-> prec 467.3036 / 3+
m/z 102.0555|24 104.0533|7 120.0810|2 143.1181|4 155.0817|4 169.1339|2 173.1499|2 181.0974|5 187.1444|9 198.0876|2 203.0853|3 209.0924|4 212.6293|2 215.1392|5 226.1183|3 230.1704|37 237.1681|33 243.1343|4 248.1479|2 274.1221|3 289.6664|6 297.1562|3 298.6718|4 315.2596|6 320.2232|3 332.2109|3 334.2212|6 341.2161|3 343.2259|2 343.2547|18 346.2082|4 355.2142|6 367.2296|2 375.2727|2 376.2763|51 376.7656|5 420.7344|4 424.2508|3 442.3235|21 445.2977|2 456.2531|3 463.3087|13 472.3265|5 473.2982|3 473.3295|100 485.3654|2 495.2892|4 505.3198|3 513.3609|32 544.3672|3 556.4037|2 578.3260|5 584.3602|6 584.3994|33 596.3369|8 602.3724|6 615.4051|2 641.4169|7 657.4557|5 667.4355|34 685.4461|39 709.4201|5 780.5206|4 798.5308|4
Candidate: [TMT6plex]-LVAATLEPK[TMT6plex] (confidence 99%)
Formula: C59[13C]8H116N12[15N]2O17
Precursor error: +2.7 ppm
Intensity explained: 74%
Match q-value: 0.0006
Taxon: Oreochromis niloticus
Precursor neutral mass: 1398.889 Da
Stretches of unproven order: none
Fragment assignments: imm. E at 102.06, internal TL-CO at 187.14, internal TL at 215.14, whole tag at 230.17, y2++ at 237.17, internal LE at 243.13, a1 at 315.26, b1 at 343.25, y1 at 376.28, b2 at 442.32, y2 at 473.33, a3 at 485.37, b3 at 513.36, a4 at 556.40, y3-H2O at 584.36, b4 at 584.40, y3 at 602.37, a5 at 657.46, b5-H2O at 667.44, b5 at 685.45, b6-H2O at 780.52, b6 at 798.53

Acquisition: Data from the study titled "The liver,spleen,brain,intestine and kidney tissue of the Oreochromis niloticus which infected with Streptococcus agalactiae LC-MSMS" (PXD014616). Taxon: Oreochromis niloticus niloticus. Recorded for this sample: fraction: 5. enzyme=trypsin. The spectra come from Q Exactive, and fragmentation was by HCD.